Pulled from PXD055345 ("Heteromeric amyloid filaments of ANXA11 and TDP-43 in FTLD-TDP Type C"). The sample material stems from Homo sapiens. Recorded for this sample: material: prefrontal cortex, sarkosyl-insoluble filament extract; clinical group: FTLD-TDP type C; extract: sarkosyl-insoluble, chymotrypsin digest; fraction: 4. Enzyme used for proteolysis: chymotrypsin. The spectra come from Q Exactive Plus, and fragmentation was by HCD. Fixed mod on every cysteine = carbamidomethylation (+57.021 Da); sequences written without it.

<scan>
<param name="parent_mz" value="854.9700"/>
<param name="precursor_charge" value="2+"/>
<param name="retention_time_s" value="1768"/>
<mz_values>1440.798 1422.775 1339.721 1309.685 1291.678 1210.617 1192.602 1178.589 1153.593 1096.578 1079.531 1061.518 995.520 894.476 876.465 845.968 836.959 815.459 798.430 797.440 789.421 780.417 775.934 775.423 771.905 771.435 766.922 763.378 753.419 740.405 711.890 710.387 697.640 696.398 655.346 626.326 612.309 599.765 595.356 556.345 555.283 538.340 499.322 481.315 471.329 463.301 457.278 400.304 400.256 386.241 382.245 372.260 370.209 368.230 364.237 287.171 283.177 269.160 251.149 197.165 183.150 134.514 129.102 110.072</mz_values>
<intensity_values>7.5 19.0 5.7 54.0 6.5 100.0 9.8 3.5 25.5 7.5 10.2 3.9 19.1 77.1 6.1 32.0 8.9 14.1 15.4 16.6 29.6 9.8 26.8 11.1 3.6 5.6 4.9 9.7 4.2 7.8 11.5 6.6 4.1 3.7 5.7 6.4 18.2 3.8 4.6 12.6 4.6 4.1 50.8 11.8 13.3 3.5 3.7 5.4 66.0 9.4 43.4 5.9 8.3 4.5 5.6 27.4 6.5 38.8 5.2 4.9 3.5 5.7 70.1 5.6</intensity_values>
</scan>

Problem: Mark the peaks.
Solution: y2 = 269.160; y3 = 370.209; y5 = 555.283; y6 = 612.309; y7 = 740.405; y9 = 894.476; y10 = 995.520; y11 = 1096.578; y12 = 1153.593; y13 = 1210.617; y14 = 1309.685; y14++ = 655.346; y15 = 1422.775; y15++ = 711.890; y16++ = 775.934; b3 = 287.171; b4 = 400.256; b5 = 499.322; b6 = 556.345; b9 = 815.459; b15 = 1339.721; b17++ = 789.421; y2-H2O = 251.149; y9-H2O = 876.465; y13-H2O = 1192.602; y14-H2O = 1291.678; y16-H2O++ = 766.922; b4-H2O = 382.245; b5-H2O = 481.315; b6-H2O = 538.340; b7-H2O = 595.356; b8-H2O = 696.398; b9-NH3 = 798.430; b17-H2O++ = 780.417; a4 = 372.260; a5 = 471.329; parent-H2O++ = 845.968; internal-PGK = 283.177; immonium H = 110.072

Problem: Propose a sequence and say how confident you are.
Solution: GTKLVGGTTPGKGGQTHL
Estimated probability: 99%

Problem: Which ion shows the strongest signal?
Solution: m/z 1210.617 is due to y13, that is, the last 13 residues (GGTTPGKGGQTHL), charge 1+.